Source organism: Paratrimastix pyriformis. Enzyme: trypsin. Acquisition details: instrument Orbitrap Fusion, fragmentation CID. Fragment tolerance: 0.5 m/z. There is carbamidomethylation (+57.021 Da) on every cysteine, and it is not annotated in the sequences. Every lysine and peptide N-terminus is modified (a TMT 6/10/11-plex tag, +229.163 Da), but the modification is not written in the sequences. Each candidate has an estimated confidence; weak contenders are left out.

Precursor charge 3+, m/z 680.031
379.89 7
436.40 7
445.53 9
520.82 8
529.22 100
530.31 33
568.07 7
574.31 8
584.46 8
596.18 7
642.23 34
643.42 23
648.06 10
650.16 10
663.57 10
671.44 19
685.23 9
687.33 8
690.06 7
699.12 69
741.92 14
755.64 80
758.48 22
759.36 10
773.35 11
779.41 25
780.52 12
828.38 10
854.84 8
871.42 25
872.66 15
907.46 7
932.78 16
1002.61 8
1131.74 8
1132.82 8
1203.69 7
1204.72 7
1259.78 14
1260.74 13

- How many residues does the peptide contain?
  It has 16 residues.

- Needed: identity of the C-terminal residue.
  R, arginine.

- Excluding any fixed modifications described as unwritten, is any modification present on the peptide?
  None.

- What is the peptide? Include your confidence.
  * ICAIALMEQHLPGAER | 99%

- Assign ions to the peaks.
  379.89 [b5^2], 436.40 [b6^2], 529.22 [y5], 530.31 [y5 isotope], 574.31 [b3], 584.46 [y10^2], 642.23 [y6], 687.33 [b4], 690.06 [b10-H2O^2], 699.12 [b10^2], 755.64 [b11^2], 758.48 [b5], 759.36 [b5 isotope], 779.41 [y7], 780.52 [y7 isotope], 871.42 [b6], 907.46 [y8], 932.78 [b15^2], 1002.61 [b7], 1131.74 [b8], 1259.78 [b9], 1260.74 [b9 isotope]

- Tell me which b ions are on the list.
  b3, b4, b5, b6, b7, b8, b9, b10, b11 and b15.

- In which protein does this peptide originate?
  Uncharacterized protein (PAPYR_4684, A0ABQ8UPE0), residues 51 to 66.